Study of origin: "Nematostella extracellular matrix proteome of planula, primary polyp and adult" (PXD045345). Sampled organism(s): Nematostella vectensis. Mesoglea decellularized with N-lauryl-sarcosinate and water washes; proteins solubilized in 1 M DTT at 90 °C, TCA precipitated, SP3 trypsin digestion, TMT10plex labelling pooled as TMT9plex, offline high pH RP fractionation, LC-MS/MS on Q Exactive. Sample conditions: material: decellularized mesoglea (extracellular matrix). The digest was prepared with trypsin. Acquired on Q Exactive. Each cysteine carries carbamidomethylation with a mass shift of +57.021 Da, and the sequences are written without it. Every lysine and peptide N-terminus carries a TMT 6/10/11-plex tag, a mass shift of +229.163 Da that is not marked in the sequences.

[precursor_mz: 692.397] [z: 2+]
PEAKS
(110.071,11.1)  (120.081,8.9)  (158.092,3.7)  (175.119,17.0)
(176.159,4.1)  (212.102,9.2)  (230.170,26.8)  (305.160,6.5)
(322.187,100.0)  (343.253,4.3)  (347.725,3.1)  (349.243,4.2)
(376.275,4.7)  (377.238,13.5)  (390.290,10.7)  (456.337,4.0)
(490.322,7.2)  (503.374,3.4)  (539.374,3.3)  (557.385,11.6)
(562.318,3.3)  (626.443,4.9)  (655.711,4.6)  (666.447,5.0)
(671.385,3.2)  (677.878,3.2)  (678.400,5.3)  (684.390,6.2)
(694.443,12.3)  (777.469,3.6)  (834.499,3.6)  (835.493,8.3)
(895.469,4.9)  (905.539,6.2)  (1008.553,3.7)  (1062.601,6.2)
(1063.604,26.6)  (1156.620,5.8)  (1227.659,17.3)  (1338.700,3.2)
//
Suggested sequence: FISTVGIDFR
ID confidence: 0.99
Modifications: only the fixed ones
Formula: C62[13C]4H103N14[15N]O17
Backbone bonds with an ion: 6 of 9
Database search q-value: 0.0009
Order not fixed by the main ion series: S3-T4, G6-D8
Peak identities: immonium F (120.081), y1-NH3 (158.092), y1 (175.119), cleaved tag (230.170), y2-NH3 (305.160), y2 (322.187), a1 (349.243), b1 (377.238), b2 (490.322), b4 (678.400), b5 (777.469), b8 (1062.601)